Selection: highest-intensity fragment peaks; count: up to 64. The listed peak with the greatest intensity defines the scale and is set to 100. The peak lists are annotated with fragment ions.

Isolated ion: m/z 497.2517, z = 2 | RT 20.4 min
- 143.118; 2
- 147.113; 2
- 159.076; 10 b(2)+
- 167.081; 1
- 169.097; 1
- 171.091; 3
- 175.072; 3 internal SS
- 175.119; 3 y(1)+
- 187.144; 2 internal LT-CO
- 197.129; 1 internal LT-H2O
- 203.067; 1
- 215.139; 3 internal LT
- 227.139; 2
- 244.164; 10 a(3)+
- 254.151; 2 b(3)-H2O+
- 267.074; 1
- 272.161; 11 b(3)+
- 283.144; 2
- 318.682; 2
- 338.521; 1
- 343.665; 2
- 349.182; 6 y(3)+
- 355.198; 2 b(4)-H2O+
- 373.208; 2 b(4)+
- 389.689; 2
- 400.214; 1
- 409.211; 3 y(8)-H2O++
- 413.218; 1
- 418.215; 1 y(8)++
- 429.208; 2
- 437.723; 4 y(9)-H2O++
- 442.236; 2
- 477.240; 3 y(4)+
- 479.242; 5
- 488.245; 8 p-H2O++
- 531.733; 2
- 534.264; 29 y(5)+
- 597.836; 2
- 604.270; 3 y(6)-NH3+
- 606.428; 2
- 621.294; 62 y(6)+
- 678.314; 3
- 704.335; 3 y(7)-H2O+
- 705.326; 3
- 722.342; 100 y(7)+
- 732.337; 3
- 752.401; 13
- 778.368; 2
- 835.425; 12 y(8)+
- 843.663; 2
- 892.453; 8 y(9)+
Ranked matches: {"TGLTSGQSSR": 0.99}
Modified residues: none
Elemental formula: C38H68N14O17
Bond coverage: 8 of 9
Precursor neutral mass: 992.489 Da

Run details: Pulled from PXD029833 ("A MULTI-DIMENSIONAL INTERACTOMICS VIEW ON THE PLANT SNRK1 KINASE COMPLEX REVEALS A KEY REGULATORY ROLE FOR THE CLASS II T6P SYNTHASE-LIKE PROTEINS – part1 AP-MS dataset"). Species sampled: Arabidopsis thaliana. Enzyme used for proteolysis: trypsin.